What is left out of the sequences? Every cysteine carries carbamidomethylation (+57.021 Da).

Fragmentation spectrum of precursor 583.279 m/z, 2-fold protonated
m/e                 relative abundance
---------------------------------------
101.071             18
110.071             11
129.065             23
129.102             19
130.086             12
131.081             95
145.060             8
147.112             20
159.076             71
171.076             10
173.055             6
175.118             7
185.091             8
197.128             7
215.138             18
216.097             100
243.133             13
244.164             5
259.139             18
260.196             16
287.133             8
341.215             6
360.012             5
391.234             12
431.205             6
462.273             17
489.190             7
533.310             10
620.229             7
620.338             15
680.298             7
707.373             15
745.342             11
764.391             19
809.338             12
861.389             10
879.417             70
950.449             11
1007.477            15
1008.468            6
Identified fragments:
mz,ion
147.112,y1 +K
260.196,y2 +L
391.234,y3 +M
462.273,y4 +A
533.310,y5 +A
620.338,y6 +S
707.373,y7 +S
764.391,y8 +G
879.417,y9 +N[+0.9840]
950.449,y10 +A
1007.477,y11 +G
159.076,b2 +SA
216.097,b3 +G
287.133,b4 +A
129.102,y1-H2O
130.086,y1-NH3
431.205,y9-H2O(2+)
131.081,a2
259.139,a4
101.071,internal AG-CO
129.065,internal AG
145.060,internal GS
173.055,internal N[+0.9840]G
Rank 1: SAGAN[+0.9840]GSSAAMLK
Chance of being right: 0.99
Modified residues: deamidation on N5 | Formula: C46H80N14O19S | Matched intensity: 80% | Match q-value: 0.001 | Neutral mass: 1164.543 Da

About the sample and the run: The biological material was derived from Saccharomycopsis capsularis. Conditions of this sample: strain: CBS5638; material: cells; time: 3 days (vegetative growth); medium: YPD agar. The peptides come from proteins digested with trypsin. What were the spectra measured on? Q Exactive. Charge deconvolution was applied to those fragments whose charge was readable.